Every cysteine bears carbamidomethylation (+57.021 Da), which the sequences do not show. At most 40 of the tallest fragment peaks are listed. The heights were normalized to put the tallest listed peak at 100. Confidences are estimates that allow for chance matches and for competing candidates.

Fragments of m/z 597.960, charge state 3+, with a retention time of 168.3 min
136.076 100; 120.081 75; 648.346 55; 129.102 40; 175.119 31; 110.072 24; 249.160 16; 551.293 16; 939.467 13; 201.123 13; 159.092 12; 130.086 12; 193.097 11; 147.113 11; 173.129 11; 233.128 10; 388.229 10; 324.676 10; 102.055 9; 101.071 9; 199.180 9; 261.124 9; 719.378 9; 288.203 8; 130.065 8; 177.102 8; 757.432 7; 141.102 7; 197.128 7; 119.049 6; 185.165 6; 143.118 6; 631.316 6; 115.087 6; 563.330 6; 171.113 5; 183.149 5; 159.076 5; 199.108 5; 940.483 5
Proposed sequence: YLN[Deamidated]SGGFIGYAPYVNR (prob. 0.90)
Mods: deamidation on N3; Elemental formula: C84H118N20O24; Calculated monoisotopic mass: 1790.8628 Da; Organism: Homo sapiens; Residues whose order the peaks leave open: Y1-I8, G9-Y10, V14-N15
Peak labels: imm. F at 120.08 | imm. Y at 136.08 | int. IG-CO at 143.12 | int. IG at 171.11 | y1+ at 175.12 | int. PY-CO at 233.13 | a2+ at 249.16 | int. PY at 261.12 | y5++ at 324.68 | y3+ at 388.23 | y4+ at 551.29 | y5-NH3+ at 631.32 | y5+ at 648.35 | y6+ at 719.38 | y8+ at 939.47

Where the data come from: The material is from Homo sapiens. Sample conditions: material: fibroblast cells; treatment: interleukin 1-beta; extract: nuclear protein fraction; method: data-dependent LC-MS/MS, Q Exactive, label-free. enzyme=trypsin. For these spectra the fragmentation method was HCD.